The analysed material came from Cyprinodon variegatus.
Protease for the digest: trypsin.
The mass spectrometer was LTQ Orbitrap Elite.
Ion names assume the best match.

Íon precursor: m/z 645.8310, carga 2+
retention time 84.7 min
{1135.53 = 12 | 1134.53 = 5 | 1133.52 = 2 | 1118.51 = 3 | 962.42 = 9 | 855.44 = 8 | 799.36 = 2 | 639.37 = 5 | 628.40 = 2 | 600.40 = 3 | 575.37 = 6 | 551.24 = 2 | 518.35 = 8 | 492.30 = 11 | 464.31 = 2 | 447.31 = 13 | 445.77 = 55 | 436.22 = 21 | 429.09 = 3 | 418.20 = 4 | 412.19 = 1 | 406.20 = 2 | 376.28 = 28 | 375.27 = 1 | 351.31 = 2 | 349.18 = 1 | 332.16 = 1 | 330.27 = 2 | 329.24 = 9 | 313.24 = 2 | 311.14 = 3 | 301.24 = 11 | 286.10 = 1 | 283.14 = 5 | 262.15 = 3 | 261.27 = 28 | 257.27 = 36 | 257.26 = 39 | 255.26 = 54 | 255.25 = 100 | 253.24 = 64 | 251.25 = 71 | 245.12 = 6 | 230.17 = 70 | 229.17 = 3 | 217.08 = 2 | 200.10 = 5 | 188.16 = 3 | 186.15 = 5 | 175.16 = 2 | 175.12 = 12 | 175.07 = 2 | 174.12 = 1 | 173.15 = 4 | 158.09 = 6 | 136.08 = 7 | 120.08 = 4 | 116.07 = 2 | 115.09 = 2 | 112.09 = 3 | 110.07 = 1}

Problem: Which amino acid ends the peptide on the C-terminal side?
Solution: Arginine (R).

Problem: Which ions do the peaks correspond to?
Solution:
ion	m/z
y1	175.12
y2	262.15
y3	349.18
y4	436.22
y5	551.24
y7	799.36
y8	962.42
b1	329.24
b2	492.30
b3	639.37
b5	855.44
y1-NH3	158.09
y2-NH3	245.12
y3-NH3	332.16
y4-H2O	418.20
a1	301.24
a2	464.31
imm. R-NH3	112.09
imm. F	120.08
imm. Y	136.08
whole tag	230.17

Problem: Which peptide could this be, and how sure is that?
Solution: (tmt)-VYFTDSSSR
Estimated confidence: near certain, 99%